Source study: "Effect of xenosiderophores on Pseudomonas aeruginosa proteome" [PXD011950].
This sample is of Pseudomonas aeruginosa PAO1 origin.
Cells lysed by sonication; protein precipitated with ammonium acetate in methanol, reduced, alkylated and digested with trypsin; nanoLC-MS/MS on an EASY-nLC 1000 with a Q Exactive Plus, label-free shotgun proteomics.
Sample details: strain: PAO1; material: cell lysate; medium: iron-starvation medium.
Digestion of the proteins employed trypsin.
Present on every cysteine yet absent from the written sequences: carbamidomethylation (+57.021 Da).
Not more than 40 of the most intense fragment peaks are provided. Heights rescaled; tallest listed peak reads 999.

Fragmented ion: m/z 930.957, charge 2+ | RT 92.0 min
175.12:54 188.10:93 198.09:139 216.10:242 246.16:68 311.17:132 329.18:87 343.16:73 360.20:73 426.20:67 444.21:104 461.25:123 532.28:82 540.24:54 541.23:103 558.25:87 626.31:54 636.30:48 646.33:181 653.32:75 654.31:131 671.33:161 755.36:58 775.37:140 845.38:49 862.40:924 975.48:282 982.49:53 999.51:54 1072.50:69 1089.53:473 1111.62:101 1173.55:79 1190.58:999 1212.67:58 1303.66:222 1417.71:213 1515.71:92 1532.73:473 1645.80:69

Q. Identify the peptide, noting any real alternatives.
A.
- NTIDNLTNISENATNAR, high

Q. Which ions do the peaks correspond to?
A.
175.12,y1
188.10,a2
198.09,b2-18
216.10,b2
246.16,y2
311.17,b3-18
329.18,b3
343.16,internal IDN
360.20,y3
426.20,b4-18
444.21,b4
461.25,y4
532.28,y5
540.24,b5-18
541.23,b5-17
558.25,b5
646.33,y6
653.32,b6-18
654.31,b6-17
671.33,b6
755.36,b7-17
775.37,y7
845.38,y8-17
862.40,y8
975.48,y9
982.49,b9-17
999.51,b9
1072.50,y10-17
1089.53,y10
1173.55,y11-17
1190.58,y11
1303.66,y12
1417.71,y13
1515.71,y14-17
1532.73,y14
1645.80,y15

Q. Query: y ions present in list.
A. y1, y2, y3, y4, y5, y6, y7, y8, y9, y10, y11, y12, y13, y14 and y15.

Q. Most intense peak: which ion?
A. The ion observed at m/z 1190.58 is y11. It represents the last 11 residues (TNISENATNAR), charge 1+.